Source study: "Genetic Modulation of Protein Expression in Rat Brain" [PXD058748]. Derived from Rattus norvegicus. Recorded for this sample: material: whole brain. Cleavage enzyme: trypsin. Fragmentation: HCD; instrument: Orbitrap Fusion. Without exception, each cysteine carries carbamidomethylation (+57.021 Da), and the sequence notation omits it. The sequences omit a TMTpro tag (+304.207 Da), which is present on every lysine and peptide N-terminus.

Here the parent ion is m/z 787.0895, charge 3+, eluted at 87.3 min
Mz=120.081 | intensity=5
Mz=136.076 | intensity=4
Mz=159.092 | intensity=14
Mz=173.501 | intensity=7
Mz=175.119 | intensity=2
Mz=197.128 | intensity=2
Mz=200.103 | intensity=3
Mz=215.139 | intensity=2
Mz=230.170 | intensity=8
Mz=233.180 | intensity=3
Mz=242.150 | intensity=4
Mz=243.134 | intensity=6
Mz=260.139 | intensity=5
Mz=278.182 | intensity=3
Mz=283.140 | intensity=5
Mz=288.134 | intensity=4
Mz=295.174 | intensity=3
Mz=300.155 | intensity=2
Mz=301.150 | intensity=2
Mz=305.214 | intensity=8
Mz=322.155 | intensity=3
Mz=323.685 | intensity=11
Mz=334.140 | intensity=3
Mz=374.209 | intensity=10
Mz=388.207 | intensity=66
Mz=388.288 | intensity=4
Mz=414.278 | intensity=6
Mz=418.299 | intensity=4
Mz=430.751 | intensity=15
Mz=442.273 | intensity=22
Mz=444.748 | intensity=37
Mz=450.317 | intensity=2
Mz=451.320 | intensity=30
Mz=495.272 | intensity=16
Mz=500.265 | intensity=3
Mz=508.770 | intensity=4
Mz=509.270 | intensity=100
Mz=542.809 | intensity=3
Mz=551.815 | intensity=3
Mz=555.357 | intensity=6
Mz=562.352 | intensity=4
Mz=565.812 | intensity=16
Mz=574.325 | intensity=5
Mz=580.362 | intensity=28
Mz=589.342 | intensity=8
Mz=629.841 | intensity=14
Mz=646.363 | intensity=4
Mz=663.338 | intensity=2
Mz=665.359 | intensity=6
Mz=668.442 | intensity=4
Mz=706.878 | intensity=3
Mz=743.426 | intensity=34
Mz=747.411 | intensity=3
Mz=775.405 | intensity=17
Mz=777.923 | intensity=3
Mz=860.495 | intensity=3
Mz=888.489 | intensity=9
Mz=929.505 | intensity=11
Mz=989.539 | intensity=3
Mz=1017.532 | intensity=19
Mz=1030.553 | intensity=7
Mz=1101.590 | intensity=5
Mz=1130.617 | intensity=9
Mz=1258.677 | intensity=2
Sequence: HFGELEIQATWYEK (very high, 99%)
Mods: only the fixed ones
Error: -1.6 ppm
Explained intensity: 83%
Bonds covered: 13 of 13
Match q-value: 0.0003
Order not shown by the fragments: none
Assigned peaks: y1 +K = 451.320, y2 +E = 580.362, y3 +Y = 743.426, y4 +W = 929.505, y5 +T = 1030.553, y6 +A = 1101.590, b1 +H = 442.273, b2 +F = 589.342, b2²⁺ = 295.174, b3 +G = 646.363, b3²⁺ = 323.685, b4 +E = 775.405, b4²⁺ = 388.207, b5 +L = 888.489, b5²⁺ = 444.748, b6 +E = 1017.532, b6²⁺ = 509.270, b7 +I = 1130.617, b7²⁺ = 565.812, b8 +Q = 1258.677, b8²⁺ = 629.841, b9²⁺ +A = 665.359, y2-H2O = 562.352, b6-H2O²⁺ = 500.265, b10-H2O²⁺ = 706.878, a1 = 414.278, a4 = 747.411, a5 = 860.495, a6 = 989.539, internal-QA = 200.103, internal-EL-CO = 215.139, internal-IQ = 242.150, internal-EL = 243.134, internal-TW-CO = 260.139, internal-QAT-H2O = 283.140, internal-TW = 288.134, internal-GEL = 300.155, internal-QAT = 301.150, internal-FGE = 334.140, imm F = 120.081, imm Y = 136.076, imm W = 159.092, cleaved tag = 305.214